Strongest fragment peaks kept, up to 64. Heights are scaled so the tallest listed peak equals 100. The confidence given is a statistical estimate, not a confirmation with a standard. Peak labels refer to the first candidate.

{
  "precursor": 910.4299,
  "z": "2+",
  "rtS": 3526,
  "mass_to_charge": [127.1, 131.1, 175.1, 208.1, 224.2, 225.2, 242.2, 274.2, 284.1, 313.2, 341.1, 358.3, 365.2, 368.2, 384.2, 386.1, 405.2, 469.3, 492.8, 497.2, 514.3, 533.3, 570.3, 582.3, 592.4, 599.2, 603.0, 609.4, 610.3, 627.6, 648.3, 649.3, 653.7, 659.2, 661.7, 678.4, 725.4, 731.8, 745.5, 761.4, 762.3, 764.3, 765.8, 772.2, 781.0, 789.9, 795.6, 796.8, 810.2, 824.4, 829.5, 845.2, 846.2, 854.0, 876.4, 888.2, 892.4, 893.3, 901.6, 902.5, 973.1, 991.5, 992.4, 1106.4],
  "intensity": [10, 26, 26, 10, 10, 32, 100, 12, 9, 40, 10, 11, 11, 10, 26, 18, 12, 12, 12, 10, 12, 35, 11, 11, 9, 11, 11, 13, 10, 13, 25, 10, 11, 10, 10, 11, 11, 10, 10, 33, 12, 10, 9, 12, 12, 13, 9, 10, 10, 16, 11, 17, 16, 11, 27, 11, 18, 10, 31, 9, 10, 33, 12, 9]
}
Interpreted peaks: 175.1: y1 | 274.2: y2 | 405.2: y3 | 533.3: y4 | 648.3: y5 | 761.4: y6 | 876.4: y7 | 991.5: y8 | 1106.4: y9 | 789.9: y15^2 | 854.0: y16^2 | 242.2: b2 | 313.2: b3 | 514.3: b6 | 829.5: b9 | 224.2: b2-H2O | 225.2: b2-NH3 | 497.2: b6-NH3 | 609.4: b7-H2O | 901.6: precursor-H2O^2 | 649.3: y5 isotope | 762.3: y6 isotope | 992.4: y8 isotope
Likeliest peptide: IQASGGLSDN[+0.9840]DIDQMVR
Estimated probability: 0.98
Modified residues: deamidation on N10
Molecular formula: C73H122N22O30S
Calculated mass: 1818.8418 Da
Mass error: +1.9 ppm
Share of listed intensity explained: 52%
Cleavages seen: 13 of 16
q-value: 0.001

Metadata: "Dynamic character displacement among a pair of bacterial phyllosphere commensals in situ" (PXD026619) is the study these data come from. Species in the dataset: Rhizobium sp. Leaf68 and Sphingomonas sp. Leaf257. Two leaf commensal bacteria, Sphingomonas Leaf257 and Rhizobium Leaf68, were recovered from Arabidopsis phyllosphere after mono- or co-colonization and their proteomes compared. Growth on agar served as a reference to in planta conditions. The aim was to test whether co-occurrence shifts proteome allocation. The peptides come from proteins digested with trypsin. The measurements used Orbitrap Fusion as the mass spectrometer and HCD for fragmentation. Expect fragment mass errors of up to 0.5 m/z.